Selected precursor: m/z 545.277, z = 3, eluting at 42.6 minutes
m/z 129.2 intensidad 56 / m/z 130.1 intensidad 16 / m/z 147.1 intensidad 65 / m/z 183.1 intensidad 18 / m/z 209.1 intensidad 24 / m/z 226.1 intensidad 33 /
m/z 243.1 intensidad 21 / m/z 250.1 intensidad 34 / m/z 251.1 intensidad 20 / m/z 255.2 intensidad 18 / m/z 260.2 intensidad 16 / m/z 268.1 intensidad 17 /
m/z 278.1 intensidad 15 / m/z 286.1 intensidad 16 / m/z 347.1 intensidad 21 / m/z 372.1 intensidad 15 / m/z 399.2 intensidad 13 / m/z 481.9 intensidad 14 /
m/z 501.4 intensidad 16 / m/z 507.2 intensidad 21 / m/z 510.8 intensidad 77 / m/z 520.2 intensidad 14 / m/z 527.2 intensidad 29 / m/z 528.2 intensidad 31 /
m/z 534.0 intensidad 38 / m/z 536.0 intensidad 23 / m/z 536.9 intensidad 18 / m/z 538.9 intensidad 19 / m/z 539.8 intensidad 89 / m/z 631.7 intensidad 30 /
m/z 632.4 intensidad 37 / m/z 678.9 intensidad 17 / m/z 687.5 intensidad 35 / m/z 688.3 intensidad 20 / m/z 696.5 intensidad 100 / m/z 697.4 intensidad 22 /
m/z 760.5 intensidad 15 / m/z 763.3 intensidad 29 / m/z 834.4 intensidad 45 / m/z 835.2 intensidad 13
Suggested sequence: NKESVNKAQDELMK (very strong)
Mods: none
Formula: C67H116N20O25S
Intensity explained: 44%
From protein: Structural maintenance of chromosomes protein 2 (Smc2, Q8CG48)
Taxon: Mus musculus
Measured neutral mass: 1632.809 Da
Residues the ladder does not order: S4-V5, Q9-D10, E11-L12
Explained peaks: {"y_1": 147.1, "y_2": 278.1, "y_4": 520.2, "y_6": 763.3, "y_7": 834.4, "y_8^2+": 481.9, "y_9^2+": 538.9, "y_11^2+": 631.7, "y_12^2+": 696.5, "y_13^2+": 760.5, "b_2": 243.1, "b_3": 372.1, "b_12^2+": 678.9, "y_1-H2O": 129.2, "y_2-H2O": 260.2, "b_2-NH3": 226.1, "y_7 isotope": 835.2}

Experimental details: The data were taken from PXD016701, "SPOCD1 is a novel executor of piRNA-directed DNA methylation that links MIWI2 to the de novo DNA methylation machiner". Taxon: Mus musculus. Experimental condition: material: foetal testis; time: embryonic day 16.5; genotype: Spocd1 HA-tagged (Spocd1HA/+); treatment: benzonase; extract: anti-HA immunoprecipitation. The proteins were cleaved with trypsin. MS2 spectra: HCD, acquired on Orbitrap Fusion Lumos. MS2 resolution: low (0.5 m/z tolerance).